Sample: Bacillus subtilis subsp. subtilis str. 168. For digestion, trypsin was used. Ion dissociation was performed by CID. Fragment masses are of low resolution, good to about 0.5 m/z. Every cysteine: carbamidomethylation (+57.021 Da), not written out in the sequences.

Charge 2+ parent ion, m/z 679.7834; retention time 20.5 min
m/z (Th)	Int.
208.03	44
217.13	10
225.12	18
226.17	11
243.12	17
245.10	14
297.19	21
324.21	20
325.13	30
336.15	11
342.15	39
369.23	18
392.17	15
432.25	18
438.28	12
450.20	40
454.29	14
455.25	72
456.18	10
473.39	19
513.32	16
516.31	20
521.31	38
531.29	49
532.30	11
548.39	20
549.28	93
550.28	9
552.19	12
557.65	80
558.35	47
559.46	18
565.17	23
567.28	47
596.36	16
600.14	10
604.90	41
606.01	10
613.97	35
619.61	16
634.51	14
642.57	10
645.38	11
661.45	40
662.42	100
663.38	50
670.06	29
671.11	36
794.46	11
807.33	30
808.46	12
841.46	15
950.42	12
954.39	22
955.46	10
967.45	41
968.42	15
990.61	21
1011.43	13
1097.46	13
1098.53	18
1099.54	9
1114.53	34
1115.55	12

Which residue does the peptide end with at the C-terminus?
Asparagine, symbol N.

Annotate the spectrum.
  565.17 y_5
  807.33 y_7
  967.45 y_8
  1114.53 y_9
  557.65 y_9 2+
  245.10 b_2
  392.17 b_3
  552.19 b_4
  794.46 b_6
  954.39 b_7
  1011.43 b_8
  1098.53 b_9
  243.12 y_2-H2O
  1097.46 y_9-NH3
  217.13 a_2
  613.97 b_10 2+ or y_10 2+
  671.11 p-H2O 2+
  808.46 y_7 13C
  955.46 b_7 13C
  968.42 y_8 13C
  1099.54 b_9 13C
  1115.55 y_9 13C

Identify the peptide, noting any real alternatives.
MLFCKNCGSQN (confident, 99%)

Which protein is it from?
Uncharacterized membrane protein YvbJ (yvbJ, O32247), residues 1 to 11.